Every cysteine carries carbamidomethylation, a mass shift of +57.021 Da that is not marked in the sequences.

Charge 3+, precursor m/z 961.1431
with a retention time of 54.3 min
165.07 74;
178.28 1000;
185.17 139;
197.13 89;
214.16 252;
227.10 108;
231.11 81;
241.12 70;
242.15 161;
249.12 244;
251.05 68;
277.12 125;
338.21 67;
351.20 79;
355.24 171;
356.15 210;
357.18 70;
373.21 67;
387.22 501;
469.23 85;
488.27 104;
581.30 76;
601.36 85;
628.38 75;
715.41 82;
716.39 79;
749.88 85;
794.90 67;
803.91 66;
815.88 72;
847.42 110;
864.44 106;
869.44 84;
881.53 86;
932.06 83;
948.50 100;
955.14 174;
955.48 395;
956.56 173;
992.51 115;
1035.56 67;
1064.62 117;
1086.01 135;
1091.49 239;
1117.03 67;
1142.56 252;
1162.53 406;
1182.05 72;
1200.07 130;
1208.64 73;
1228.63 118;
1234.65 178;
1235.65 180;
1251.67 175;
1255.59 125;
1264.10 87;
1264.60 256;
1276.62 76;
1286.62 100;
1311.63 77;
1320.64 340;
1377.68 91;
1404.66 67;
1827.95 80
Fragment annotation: y3 +PEK (373.21), y9 (1091.49), y10 +A (1162.53), y12 +EI (1404.66), y14^2 +PE (815.88), y19^2 (1086.01), y20^2 +L (1142.56), y21^2 +D (1200.07), y22^2 +Q (1264.10), y23^2 +L (1320.64), b2 +QL (242.15), b3 +L (355.24), b11 (1251.67), b14^2 +PEE (803.91), y22-NH3^2 (1255.59), y23-H2O^2 (1311.63), b3-NH3 (338.21), b5-NH3 (581.30), b9-H2O (1035.56), b11-NH3 (1234.65), b14-H2O^2 (794.90), a2 (214.16), precursor-H2O^3 (955.14), precursor-NH3^3 (955.48), int(EP) (227.10), int(PEE) (356.15), int(LQD) (357.18), int(PEEI) (469.23), b11-NH3 M+1 (1235.65), y22^2 M+1 (1264.60)
Plausible peptides:
  QLLQDLGREPTPEEIAEEMDLTPEK, probability 90%
Elemental formula: C123H201N31O46S; Calculated monoisotopic mass: 2880.4063 Da; Mass error: +0.4 ppm; Share of listed intensity explained: 51%; Bonds covered: 11 of 24; Neutral mass: 2880.407 Da; Residues whose order the peaks leave open: Q1-L2, G7-T11, P12-E13, E17-T22, P23-K25

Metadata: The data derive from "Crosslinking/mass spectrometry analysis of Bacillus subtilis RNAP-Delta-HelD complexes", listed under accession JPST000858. Conditions of this sample: organism: Bacillus subtilis; material: purified RNA polymerase complex; genotype: RNAP from helD and rpoE (delta) deletion strain; treatment: delta and HelD added; extract: SEC-enriched crosslinked peptides; fraction: SEC fraction 6. The sample was digested using trypsin. Tandem mass spectra were obtained on Orbitrap Fusion Lumos.